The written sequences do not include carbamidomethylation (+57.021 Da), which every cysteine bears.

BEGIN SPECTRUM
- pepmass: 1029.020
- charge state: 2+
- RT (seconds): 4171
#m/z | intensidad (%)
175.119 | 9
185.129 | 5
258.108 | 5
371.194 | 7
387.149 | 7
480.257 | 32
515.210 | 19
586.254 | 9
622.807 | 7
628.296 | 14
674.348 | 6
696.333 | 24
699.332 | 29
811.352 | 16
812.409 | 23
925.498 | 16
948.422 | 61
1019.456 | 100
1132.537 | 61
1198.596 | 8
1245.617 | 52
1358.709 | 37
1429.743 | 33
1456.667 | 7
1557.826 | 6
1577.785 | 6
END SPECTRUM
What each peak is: 175.119 y1 +R, 480.257 y4 +AYA, 696.333 y6 +TD, 811.352 y7 +D, 948.422 y8 +H, 1019.456 y9 +A, 1132.537 y10 +L, 1245.617 y11 +L, 1358.709 y12 +L, 1429.743 y13 +A, 185.129 b2 +IA, 371.194 b4 +AD, 628.296 b6 +EQ, 699.332 b7 +A, 812.409 b8 +L, 925.498 b9 +L, 1577.785 b15, 258.108 internal-EQ, 387.149 internal-AADE
Assignment: IAADEQALLLAHDTDAYAR
Probability: 0.99
Modifications: none | Chemical formula: C89H141N25O31 | Monoisotopic mass: 2056.0225 Da | Bond coverage: 12 of 18 | Species: Paracoccus denitrificans | Measured neutral mass: 2056.025 Da | Order not fixed by the main ion series: I1-A2, A3-D4, E5-Q6, T14-D15, A16-A18

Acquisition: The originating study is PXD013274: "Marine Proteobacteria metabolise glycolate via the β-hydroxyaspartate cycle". Organism: Paracoccus denitrificans PD1222. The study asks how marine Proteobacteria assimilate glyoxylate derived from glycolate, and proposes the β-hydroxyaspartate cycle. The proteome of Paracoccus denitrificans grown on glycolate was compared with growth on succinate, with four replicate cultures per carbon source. Proteins were digested with trypsin. The data come from Q Exactive.